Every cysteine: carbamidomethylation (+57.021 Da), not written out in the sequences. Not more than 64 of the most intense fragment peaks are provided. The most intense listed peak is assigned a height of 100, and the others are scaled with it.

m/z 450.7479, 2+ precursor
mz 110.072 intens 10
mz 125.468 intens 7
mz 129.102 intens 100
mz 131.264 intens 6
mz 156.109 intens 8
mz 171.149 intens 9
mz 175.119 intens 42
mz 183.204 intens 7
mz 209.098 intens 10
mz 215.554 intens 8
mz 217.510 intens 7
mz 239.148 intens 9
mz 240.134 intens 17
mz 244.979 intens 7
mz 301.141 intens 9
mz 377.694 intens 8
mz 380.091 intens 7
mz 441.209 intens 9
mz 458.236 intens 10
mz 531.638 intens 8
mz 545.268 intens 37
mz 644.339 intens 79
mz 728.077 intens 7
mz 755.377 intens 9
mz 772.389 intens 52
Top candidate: KQVSGPER [confident]
Mods: none
Chemical formula: C37H65N13O13
Monoisotopic mass: 899.4825 Da
Protein: Alpha-crystallin B chain (CRYAB, P02511)
Location: 150-157
Organism: Homo sapiens
Neutral mass: 899.481 Da
Residues the ladder does not order: G5-E7
Ions assigned: y6 (644.339), y7 (772.389), y1 (175.119), y5 (545.268), b2-17 (240.134), y4 (458.236), y4-17 (441.209), b2-18 (239.148), y7-18(2+) (377.694)

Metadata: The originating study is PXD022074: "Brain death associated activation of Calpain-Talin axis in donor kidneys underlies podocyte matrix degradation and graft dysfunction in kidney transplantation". Origin (species): Homo sapiens. Sample conditions: run type: fraction series; material: kidney cortex biopsy, pooled; fraction: gel slice 11. Proteins were subjected to digestion with trypsin. Tandem mass spectra were obtained on Q Exactive HF.